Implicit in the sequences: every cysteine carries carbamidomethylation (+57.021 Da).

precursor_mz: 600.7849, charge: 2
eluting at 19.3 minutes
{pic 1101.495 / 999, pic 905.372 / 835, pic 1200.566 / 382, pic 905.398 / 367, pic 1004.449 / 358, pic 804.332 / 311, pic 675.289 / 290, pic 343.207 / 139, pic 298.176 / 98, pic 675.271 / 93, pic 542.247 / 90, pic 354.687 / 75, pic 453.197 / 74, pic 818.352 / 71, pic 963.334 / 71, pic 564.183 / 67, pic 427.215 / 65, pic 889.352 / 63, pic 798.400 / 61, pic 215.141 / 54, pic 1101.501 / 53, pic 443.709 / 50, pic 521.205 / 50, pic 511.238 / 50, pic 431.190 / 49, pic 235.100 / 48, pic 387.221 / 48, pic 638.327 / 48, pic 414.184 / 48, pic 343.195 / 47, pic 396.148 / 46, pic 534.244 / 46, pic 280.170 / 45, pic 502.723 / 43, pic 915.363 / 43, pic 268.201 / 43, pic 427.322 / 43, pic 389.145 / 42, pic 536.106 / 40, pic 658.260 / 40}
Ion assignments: 343.207 (y3) | 675.289 (y6) | 804.332 (y7) | 905.372 (y8) | 453.197 (y8^2) | 1004.449 (y9) | 502.723 (y9^2) | 1101.501 (y10) | 658.260 (y6-NH3) | 542.247 (y10-H2O^2) | 268.201 (a3) | 1200.566 (prec) | 298.176 (int(PVT))
Candidates:
1) VPVTEGCDPAR | 99%
PTMs: only the fixed ones; Theoretical neutral mass: 1199.5605 Da; Share of listed intensity explained: 50%; Backbone bonds with an ion: 6 of 10; Neutral mass: 1199.555 Da

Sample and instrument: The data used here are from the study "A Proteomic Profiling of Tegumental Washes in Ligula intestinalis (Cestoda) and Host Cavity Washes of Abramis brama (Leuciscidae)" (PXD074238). Experimental condition: extract: PBS wash with protease inhibitors. The enzyme used for digestion was trypsin. The data come from timsTOF Pro.